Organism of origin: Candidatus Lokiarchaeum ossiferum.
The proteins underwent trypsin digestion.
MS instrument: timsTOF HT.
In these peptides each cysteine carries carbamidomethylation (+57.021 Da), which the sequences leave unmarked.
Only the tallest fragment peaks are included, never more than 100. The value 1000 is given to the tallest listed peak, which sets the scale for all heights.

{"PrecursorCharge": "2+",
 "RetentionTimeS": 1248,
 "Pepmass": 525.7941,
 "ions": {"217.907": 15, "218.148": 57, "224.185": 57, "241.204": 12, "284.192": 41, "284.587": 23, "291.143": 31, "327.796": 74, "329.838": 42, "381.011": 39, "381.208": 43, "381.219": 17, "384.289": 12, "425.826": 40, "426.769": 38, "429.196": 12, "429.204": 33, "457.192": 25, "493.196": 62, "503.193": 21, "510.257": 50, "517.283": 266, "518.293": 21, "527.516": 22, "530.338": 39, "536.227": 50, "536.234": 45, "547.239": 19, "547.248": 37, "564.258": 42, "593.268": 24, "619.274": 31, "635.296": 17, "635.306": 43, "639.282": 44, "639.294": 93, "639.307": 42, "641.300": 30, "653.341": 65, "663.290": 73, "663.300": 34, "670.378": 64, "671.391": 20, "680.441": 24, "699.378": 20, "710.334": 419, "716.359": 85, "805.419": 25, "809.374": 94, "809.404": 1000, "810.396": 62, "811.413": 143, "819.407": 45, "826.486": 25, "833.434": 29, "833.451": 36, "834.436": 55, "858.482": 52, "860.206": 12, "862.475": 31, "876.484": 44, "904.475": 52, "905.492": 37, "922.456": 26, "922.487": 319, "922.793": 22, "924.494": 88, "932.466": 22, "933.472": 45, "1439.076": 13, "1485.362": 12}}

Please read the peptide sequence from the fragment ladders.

Neutral mass 1049.574 Da (precursor m/z 525.7941, 2+).

y ladder from the C-terminus, baseline water + proton = 19.018:
y2 218.148: +199.130 = a gap (could be A + K, in either order)
y3 381.208: +163.060 = Y
y4 510.257: +129.049 = E
y5 639.294: +129.037 = E
y6 710.334: +71.040 = A
y7 809.404: +99.070 = V
y8 922.487: +113.083 = L/I
Gap between the last y ion and the whole peptide (MH+): 128.09 = K

b ions read from the N-terminal end; the starting point is a proton (1.007):
b 670.378: +669.371 = unidentified residues
b 833.434: +163.056 = Y
b 904.475: +71.041 = A
From the last b ion up to MH+ less water: 128.10 = K

Result: KIVAEEYAK, 1049.576 Da (calculated). The mass differences alone cannot distinguish L from I.

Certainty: 99%
What each peak is: y2 at 218.148, y3 at 381.208, y4 at 510.257, y5 at 639.294, y6 at 710.334, y7 at 809.404, y8 at 922.487, b6 at 670.378, b7 at 833.434, b8 at 904.475, b6-NH3 at 653.341, a8 at 876.484, precursor-NH3(2+) at 517.283, internal VAEE at 429.196